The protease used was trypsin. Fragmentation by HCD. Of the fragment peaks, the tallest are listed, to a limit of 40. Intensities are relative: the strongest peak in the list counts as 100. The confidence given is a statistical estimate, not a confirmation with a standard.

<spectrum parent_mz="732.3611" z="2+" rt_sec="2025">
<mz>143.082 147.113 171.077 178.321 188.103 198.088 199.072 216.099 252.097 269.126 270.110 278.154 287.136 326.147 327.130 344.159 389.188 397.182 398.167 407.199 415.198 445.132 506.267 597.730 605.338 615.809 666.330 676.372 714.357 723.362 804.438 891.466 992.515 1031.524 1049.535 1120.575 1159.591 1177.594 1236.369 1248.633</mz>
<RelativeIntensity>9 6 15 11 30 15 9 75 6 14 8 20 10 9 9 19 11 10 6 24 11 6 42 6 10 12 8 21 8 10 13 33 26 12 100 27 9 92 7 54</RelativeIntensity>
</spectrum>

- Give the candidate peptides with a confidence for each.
  NTAGAGTSQAVVEMK - very high

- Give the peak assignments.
  y1 (147.113); y2 (278.154); y3 (407.199); y4 (506.267); y5 (605.338); y6 (676.372); y7 (804.438); y8 (891.466); y9 (992.515); y10 (1049.535); y11 (1120.575); y12 (1177.594); y13 (1248.633); b2 (216.099); b3 (287.136); b4 (344.159); b5 (415.198); y3-18 (389.188); y10-18 (1031.524); y12-18 (1159.591); y13-18^2 (615.809); b2-18 (198.088); b2-17 (199.072); b3-18 (269.126); b3-17 (270.110); b4-18 (326.147); b4-17 (327.130); b5-18 (397.182); b5-17 (398.167); a2 (188.103); parent-18^2 (723.362)

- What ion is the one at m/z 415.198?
  m/z 415.198 is b5: the first 5 residues (NTAGA), charge 1+.

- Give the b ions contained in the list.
  b2, b3, b4 and b5.

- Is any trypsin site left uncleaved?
  No site was missed.

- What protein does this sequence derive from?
  RHTO0S12e01816g1_1 (RHTO0S_12e01816g, A0A061BEB3, Rhodotorula toruloides), residues 313 to 327; the same sequence is also encoded elsewhere (other genes: 1).